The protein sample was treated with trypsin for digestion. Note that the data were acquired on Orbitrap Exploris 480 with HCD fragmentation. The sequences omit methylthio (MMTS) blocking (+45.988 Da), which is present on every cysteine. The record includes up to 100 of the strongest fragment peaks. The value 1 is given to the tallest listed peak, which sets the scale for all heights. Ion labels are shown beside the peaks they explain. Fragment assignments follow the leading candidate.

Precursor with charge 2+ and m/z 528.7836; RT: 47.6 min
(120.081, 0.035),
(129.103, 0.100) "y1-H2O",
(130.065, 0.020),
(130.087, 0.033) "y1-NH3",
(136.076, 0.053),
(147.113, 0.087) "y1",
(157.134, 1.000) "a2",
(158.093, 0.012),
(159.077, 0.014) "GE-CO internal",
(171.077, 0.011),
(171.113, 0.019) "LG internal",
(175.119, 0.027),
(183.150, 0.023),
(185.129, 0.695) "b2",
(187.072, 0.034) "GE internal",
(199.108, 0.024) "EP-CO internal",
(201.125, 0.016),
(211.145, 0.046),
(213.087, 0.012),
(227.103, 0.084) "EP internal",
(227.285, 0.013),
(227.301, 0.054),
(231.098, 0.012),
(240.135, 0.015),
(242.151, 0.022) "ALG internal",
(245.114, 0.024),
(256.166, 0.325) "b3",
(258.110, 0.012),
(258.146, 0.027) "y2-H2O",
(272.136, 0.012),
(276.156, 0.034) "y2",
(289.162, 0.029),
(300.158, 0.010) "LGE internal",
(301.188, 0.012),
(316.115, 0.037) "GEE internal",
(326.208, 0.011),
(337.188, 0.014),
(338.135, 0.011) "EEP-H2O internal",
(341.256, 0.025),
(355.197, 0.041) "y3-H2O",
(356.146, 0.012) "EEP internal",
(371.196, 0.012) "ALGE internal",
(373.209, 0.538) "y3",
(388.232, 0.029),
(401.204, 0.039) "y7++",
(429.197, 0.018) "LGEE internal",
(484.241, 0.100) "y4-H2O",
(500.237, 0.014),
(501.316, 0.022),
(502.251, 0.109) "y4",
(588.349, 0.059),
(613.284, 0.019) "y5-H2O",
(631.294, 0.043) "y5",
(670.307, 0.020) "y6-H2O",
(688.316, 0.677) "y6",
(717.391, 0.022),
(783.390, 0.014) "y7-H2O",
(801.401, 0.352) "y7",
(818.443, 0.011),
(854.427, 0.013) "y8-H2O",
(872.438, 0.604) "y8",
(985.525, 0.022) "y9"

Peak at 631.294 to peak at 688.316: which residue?
The gap is 57.022, which matches glycine (G), residue mass 57.021.

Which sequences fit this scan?
ALALGEEPEK
Confidence: 99%
Also possible: none close

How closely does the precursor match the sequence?
Calculated m/z: 528.7822; error: +2.6 ppm.

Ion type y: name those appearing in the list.
y1, y2, y3, y4, y5, y6, y7, y8 and y9.

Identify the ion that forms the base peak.
m/z 157.134: a2, the first 2 residues (AL), charge 1+, minus CO.